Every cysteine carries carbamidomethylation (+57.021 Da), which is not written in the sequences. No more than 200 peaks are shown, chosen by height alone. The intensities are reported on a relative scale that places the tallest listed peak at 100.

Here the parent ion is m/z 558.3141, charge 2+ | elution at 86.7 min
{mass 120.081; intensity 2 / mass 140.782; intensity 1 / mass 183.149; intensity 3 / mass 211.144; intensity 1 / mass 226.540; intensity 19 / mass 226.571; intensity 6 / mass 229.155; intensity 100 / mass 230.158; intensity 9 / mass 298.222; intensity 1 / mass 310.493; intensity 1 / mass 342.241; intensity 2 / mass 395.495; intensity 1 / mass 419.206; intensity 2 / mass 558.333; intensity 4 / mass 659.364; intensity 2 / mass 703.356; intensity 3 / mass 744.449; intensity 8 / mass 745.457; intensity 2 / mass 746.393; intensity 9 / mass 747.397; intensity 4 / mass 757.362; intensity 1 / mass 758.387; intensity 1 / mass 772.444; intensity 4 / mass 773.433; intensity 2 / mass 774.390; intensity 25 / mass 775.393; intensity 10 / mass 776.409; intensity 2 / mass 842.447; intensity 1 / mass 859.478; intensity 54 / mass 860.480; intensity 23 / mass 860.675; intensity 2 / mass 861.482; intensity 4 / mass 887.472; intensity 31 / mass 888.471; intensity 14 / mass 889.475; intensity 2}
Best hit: DFRLNGALPI, probability 90%
Formula: C51H82N14O14
Share of listed intensity explained: 83%
Bonds covered: 4 of 9
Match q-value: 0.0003
Annotated peaks:
120.081 → immonium F
211.144 → y2-H2O
229.155 → y2
230.158 → y2 isotope
342.241 → y3
419.206 → b3
703.356 → b6
746.393 → a7
747.397 → a7 isotope
757.362 → b7-NH3
774.390 → b7
775.393 → b7 isotope
859.478 → a8
860.480 → a8 isotope
861.482 → a8 2nd isotope
887.472 → b8
888.471 → b8 isotope
889.475 → b8 2nd isotope

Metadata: Species: Fomitopsis pinicola. The digest was prepared with trypsin. Instrument | Orbitrap Exploris 480.